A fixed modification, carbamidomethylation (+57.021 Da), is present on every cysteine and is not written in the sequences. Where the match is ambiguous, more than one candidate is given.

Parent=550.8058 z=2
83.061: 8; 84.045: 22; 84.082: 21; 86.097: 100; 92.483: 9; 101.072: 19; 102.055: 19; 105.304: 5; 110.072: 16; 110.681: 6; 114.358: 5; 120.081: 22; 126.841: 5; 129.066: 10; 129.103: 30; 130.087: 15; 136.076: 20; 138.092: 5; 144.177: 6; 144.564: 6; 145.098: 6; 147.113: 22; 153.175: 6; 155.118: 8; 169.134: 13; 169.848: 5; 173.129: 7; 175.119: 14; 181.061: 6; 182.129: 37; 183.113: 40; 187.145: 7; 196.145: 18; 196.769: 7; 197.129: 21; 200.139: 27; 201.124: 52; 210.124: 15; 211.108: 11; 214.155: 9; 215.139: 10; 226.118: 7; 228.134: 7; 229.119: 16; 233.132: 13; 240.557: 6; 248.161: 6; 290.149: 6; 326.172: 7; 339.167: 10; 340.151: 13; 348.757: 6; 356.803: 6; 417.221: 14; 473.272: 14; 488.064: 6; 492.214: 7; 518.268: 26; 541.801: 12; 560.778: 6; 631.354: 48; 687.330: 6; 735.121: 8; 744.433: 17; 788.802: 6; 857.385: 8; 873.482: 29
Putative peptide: QVEILTNQR
Confidence: secure, 99%
Next best: n/a
Mods: none
Mass error: -1.4 ppm
Share of listed intensity explained: 40%
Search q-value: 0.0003
Protein match: Desmin b (desmb, A0A8P4KSW3)
Taxon: Dicentrarchus labrax
Peaks accounted for: 84.045 [immonium E-H2O], 86.097 [immonium L/I], 101.072 [a1], 102.055 [immonium E], 175.119 [y1], 200.139 [a2], 210.124 [b2-H2O], 211.108 [b2-NH3], 228.134 [b2], 339.167 [b3-H2O], 340.151 [b3-NH3], 417.221 [y3], 518.268 [y4], 541.801 [parent-H2O(2+)], 631.354 [y5], 744.433 [y6], 873.482 [y7]

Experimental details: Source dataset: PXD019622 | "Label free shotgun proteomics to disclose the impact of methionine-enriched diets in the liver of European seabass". Sample: Dicentrarchus labrax. Sample conditions: material: liver; time: 85 days of feeding. Proteins were cut into peptides with trypsin. Acquired on Q Exactive.